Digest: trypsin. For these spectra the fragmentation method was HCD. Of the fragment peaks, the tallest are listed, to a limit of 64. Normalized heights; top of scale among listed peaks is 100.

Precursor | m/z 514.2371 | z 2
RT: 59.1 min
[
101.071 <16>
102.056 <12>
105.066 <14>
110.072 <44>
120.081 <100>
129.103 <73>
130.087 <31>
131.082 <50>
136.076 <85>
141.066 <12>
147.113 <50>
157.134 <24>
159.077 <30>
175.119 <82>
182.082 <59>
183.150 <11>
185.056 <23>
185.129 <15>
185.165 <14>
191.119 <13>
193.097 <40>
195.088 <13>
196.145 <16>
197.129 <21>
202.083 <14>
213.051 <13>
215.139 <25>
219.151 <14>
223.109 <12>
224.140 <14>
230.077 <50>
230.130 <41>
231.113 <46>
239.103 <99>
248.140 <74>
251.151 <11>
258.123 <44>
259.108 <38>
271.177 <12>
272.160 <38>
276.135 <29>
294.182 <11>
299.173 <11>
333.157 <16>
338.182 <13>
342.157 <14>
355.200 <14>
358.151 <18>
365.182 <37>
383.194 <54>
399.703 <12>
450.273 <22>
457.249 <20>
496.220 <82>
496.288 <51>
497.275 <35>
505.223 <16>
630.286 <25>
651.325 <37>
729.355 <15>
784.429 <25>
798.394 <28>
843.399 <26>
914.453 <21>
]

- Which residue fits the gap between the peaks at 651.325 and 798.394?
  The step is 147.069; phenylalanine (F) has residue mass 147.068 and matches it.

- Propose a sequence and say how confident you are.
  1. DNFGHYFK	very strong

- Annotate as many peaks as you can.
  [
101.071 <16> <unassigned>
102.056 <12> <unassigned>
105.066 <14> <unassigned>
110.072 <44> <immonium H>
120.081 <100> <immonium F>
129.103 <73> <y1-18>
130.087 <31> <y1-17>
131.082 <50> <unassigned>
136.076 <85> <immonium Y>
141.066 <12> <unassigned>
147.113 <50> <y1>
157.134 <24> <unassigned>
159.077 <30> <unassigned>
175.119 <82> <unassigned>
182.082 <59> <unassigned>
183.150 <11> <unassigned>
185.056 <23> <unassigned>
185.129 <15> <unassigned>
185.165 <14> <unassigned>
191.119 <13> <unassigned>
193.097 <40> <unassigned>
195.088 <13> <unassigned>
196.145 <16> <unassigned>
197.129 <21> <unassigned>
202.083 <14> <a2>
213.051 <13> <b2-17>
215.139 <25> <unassigned>
219.151 <14> <unassigned>
223.109 <12> <unassigned>
224.140 <14> <unassigned>
230.077 <50> <b2>
230.130 <41> <unassigned>
231.113 <46> <unassigned>
239.103 <99> <unassigned>
248.140 <74> <unassigned>
251.151 <11> <unassigned>
258.123 <44> <unassigned>
259.108 <38> <unassigned>
271.177 <12> <unassigned>
272.160 <38> <unassigned>
276.135 <29> <unassigned>
294.182 <11> <y2>
299.173 <11> <unassigned>
333.157 <16> <unassigned>
338.182 <13> <unassigned>
342.157 <14> <int(FGH)>
355.200 <14> <unassigned>
358.151 <18> <int(GHY)>
365.182 <37> <unassigned>
383.194 <54> <unassigned>
399.703 <12> <y6(2+)>
450.273 <22> <unassigned>
457.249 <20> <y3>
496.220 <82> <unassigned>
496.288 <51> <unassigned>
497.275 <35> <unassigned>
505.223 <16> <int(FGHY)>
630.286 <25> <unassigned>
651.325 <37> <y5>
729.355 <15> <unassigned>
784.429 <25> <unassigned>
798.394 <28> <y6>
843.399 <26> <unassigned>
914.453 <21> <unassigned>
]